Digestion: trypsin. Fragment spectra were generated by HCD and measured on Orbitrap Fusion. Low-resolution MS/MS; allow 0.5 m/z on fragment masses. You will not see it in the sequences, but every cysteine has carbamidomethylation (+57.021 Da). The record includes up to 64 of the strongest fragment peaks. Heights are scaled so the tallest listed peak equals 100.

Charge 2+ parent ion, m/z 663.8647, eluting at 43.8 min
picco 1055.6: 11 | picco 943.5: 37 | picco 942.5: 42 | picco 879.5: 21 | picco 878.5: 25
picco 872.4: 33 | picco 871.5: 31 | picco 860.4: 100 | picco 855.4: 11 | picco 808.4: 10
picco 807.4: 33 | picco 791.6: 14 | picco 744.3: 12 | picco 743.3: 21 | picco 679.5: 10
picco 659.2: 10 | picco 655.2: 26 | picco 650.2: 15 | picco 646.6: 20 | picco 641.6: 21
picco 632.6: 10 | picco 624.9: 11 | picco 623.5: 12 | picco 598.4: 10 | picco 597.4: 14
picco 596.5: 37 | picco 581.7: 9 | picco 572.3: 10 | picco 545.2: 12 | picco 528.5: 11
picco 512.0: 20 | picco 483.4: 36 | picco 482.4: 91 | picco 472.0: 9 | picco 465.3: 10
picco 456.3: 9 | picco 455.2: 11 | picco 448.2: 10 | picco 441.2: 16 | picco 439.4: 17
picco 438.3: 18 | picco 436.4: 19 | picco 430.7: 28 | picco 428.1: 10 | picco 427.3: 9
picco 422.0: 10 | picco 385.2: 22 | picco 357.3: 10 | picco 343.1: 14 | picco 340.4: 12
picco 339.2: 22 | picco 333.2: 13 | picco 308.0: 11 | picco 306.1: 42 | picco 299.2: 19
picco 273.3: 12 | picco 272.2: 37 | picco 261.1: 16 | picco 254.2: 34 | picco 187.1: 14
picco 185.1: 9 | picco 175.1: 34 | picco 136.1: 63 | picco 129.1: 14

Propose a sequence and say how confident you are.
LGTLAQM(+15.99)NPPIR (confident)

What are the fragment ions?
y4 = 482.4 | y8 = 942.5 | b3 = 272.2 | y5 = 596.5 | y4 isotope = 483.4 | b3-H2O = 254.2 | y1 = 175.1 | y7 = 871.5 | y3 or b4 = 385.2 | y6 = 743.3 | y7^2+ = 436.4 | b5-H2O = 438.3 | y5 isotope = 597.4 | y6 isotope = 744.3 | y9 = 1055.6 | y9^2+ = 528.5 | y4-NH3 = 465.3 | a4 = 357.3 | y8^2+ = 472.0

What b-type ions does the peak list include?
b3.

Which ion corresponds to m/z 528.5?
The peak at m/z 528.5 is assigned to y9^2+, which represents the last 9 residues (LAQMNPPIR), charge 2+.